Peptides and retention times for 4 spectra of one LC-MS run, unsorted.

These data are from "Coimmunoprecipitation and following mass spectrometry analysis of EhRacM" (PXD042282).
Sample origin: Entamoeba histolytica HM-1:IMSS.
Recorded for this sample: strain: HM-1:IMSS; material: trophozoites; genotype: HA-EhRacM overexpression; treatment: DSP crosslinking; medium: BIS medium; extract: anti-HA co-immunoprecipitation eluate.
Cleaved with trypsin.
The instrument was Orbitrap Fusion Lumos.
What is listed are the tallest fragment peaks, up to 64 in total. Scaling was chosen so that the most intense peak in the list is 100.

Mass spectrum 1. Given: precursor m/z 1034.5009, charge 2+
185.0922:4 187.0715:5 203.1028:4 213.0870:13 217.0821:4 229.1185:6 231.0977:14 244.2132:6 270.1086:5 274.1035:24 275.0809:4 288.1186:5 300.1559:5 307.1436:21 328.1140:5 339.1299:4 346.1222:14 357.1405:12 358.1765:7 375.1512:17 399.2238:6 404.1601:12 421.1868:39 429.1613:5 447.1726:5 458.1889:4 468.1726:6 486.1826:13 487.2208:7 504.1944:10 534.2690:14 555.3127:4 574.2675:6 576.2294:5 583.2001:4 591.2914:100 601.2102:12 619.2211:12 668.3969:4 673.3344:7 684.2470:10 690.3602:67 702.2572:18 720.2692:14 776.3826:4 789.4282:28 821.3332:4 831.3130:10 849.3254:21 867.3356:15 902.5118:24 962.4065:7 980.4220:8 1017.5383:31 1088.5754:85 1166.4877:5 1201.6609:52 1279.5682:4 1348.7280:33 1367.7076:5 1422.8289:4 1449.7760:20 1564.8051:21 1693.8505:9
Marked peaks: y2 307.1436 | y3 421.1868 | y4 534.2690 | y5 591.2914 | y6 690.3602 | y7 789.4282 | y8 902.5118 | y9 1017.5383 | y10 1088.5754 | y11 1201.6609 | y12 1348.7280 | y13 1449.7760 | y14 1564.8051 | y15 1693.8505 | b3 274.1035 | b4 375.1512 | b5 504.1944 | b6 619.2211 | b7 720.2692 | b8 867.3356 | b9 980.4220 | b11 1166.4877 | b12 1279.5682 | y3-NH3 404.1601 | y5-NH3 574.2675 | y6-NH3 673.3344 | b4-H2O 357.1405 | b5-H2O 486.1826 | b6-H2O 601.2102 | b7-H2O 702.2572 | b8-H2O 849.3254 | b9-H2O 962.4065 | internal GE 187.0715 | internal ET-CO 203.1028 | internal ET-H2O 213.0870 | internal DT 217.0821 | internal DL 229.1185 | internal ET 231.0977 | internal GET-H2O 270.1086 | internal NC[+57.0215] 275.0809 | internal GET 288.1186 | internal IAD 300.1559 | internal TED-H2O 328.1140 | internal TED 346.1222 | internal ADLV 399.2238 | internal TEDT 447.1726
Ranked matches:
#1 SGETEDTFIADLVVGLNC[+57.0215]K | 99%
RT (min): 87.5

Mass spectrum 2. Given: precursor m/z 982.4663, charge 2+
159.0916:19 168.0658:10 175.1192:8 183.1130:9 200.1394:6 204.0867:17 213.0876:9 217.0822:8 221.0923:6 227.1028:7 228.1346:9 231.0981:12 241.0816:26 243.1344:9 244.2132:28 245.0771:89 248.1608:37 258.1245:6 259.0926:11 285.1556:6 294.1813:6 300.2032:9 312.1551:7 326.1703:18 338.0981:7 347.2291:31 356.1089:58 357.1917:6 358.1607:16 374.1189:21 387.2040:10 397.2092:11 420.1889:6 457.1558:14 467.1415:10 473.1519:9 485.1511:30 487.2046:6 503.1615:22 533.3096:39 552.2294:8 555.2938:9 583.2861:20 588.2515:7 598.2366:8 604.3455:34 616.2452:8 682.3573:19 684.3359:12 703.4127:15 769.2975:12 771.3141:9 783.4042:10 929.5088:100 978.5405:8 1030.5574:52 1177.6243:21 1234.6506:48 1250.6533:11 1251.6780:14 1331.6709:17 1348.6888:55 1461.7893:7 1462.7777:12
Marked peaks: y2 248.1608 | y3 347.2291 | y4 533.3096 | y5 604.3455 | y6 703.4127 | y8 929.5088 | y9 1030.5574 | y10 1177.6243 | y11 1234.6506 | y12 1348.6888 | b2 259.0926 | b3 374.1189 | b4 503.1615 | b5 616.2452 | y12-NH3 1331.6709 | b2-H2O 241.0816 | b3-H2O 356.1089 | b4-H2O 485.1511 | b5-H2O 598.2366 | b7-H2O 769.2975 | a2 231.0981 | a5 588.2515 | internal LN-CO 200.1394 | internal ED-CO 217.0822 | internal PE 227.1028 | internal LN 228.1346 | internal EL 243.1344 | internal ED 245.0771 | internal AW 258.1245 | internal LNG 285.1556 | internal PEV 326.1703 | internal VAW 357.1917 | internal DEL 358.1607 | internal WVT 387.2040 | internal PEVA 397.2092 | internal NGFT 420.1889 | internal EDEL 487.2046 | internal PEVAW 583.2861 | internal PEVAWV 682.3573 | imm. W 159.0916
Ranked matches:
#1 EEDELNGFTPEVAWVTK | 99%
RT (min): 76.4

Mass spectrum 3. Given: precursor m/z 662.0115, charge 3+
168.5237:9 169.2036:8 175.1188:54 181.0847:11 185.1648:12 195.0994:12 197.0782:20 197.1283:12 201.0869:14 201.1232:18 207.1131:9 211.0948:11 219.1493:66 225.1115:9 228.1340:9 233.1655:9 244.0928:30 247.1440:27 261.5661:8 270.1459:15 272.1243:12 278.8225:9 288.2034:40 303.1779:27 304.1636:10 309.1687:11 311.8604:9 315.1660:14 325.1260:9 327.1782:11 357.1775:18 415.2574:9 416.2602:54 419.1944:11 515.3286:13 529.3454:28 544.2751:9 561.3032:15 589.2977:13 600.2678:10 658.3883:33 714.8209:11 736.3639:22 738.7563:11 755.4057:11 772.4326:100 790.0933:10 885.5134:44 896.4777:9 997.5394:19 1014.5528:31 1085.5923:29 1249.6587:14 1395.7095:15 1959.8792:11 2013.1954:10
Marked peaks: y1 175.1188 | y2 303.1779 | y3 416.2602 | y4 529.3454 | y5 658.3883 | y6 772.4326 | y7 885.5134 | y8 1014.5528 | y9 1085.5923 | b2 247.1440 | b6 589.2977 | b7 736.3639 | y6-NH3 755.4057 | y8-NH3 997.5394 | a2 219.1493 | a6 561.3032 | internal AE 201.0869 | internal LN 228.1340 | internal NE 244.0928 | internal DGV 272.1243 | internal GVF 304.1636 | internal ELN 357.1775 | internal DGVF 419.1944
Ranked matches:
#1 FVADGVFYAELNELLQR | 99%
RT (min): 90.1

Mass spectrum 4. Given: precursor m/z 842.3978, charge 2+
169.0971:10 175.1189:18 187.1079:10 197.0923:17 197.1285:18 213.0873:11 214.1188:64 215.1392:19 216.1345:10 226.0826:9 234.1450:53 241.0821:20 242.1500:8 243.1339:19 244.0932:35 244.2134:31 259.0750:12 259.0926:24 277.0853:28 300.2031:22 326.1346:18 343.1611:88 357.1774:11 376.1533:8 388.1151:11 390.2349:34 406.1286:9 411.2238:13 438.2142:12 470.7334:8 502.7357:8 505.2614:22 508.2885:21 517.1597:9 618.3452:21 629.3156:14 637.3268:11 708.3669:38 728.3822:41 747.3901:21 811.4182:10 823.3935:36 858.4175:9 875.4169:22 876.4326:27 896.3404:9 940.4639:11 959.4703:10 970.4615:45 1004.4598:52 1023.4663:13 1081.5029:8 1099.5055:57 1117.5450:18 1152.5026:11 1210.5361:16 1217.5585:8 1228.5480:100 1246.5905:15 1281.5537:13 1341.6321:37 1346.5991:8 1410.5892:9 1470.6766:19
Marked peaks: y1 175.1189 | y4 508.2885 | y5 637.3268 | y6 708.3669 | y7 823.3935 | y8 970.4615 | y9 1099.5055 | y10 1228.5480 | y11 1341.6321 | y12 1470.6766 | b2 214.1188 | b3 343.1611 | y9-H2O 1081.5029 | y10-H2O 1210.5361 | b2-NH3 197.0923 | b3-NH3 326.1346 | internal EI-CO 215.1392 | internal NE-H2O 226.0826 | internal EE-H2O 241.0821 | internal EI 243.1339 | internal NE 244.0932 | internal EE 259.0926 | internal NEI 357.1774
Ranked matches:
#1 VNEIEEFDAESFVR | 99%
RT (min): 71.2